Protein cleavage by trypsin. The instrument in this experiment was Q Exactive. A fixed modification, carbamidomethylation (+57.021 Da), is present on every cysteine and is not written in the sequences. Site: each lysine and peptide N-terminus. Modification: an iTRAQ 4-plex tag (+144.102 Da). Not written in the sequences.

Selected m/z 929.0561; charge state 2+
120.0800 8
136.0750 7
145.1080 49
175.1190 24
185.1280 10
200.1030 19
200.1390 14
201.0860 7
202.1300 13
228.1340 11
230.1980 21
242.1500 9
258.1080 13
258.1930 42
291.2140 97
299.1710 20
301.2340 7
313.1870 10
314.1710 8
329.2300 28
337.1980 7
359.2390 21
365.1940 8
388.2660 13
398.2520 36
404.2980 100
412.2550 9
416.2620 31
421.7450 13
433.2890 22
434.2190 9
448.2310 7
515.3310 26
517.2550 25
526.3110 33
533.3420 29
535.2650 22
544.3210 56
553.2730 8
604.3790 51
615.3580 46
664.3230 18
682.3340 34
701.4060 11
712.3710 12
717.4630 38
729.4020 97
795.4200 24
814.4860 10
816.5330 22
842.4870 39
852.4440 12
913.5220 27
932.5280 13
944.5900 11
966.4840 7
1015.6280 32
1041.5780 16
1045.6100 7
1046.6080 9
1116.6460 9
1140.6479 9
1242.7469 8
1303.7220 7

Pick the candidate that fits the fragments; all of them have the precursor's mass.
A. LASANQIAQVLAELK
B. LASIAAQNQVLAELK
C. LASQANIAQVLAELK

Best fit: C
Tally of matched b and y ions: 16 for A, 13 for B and 19 for C.

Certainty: 0.99
Fragment ions: 291.21 is y(1), 404.30 is y(2), 533.34 is y(3), 604.38 is y(4), 717.46 is y(5), 816.53 is y(6), 944.59 is y(7), 1015.63 is y(8), 1242.75 is y(10), 258.19 is b(1), 329.23 is b(2), 416.26 is b(3), 544.32 is b(4), 615.36 is b(5), 729.40 is b(6), 842.49 is b(7), 913.52 is b(8), 1041.58 is b(9), 1140.65 is b(10), 515.33 is y(3)-H2O, 398.25 is b(3)-H2O, 526.31 is b(4)-H2O, 712.37 is b(6)-NH3, 230.20 is a(1), 301.23 is a(2), 388.27 is a(3), 701.41 is a(6), 814.49 is a(7), 185.13 is int IA, 200.10 is int QA, 200.14 is int NI-CO, 201.09 is int AE, 228.13 is int NI, 299.17 is int ANI, 313.19 is int IAQ, 314.17 is int LAE, 412.26 is int IAQV, 145.11 is cleaved tag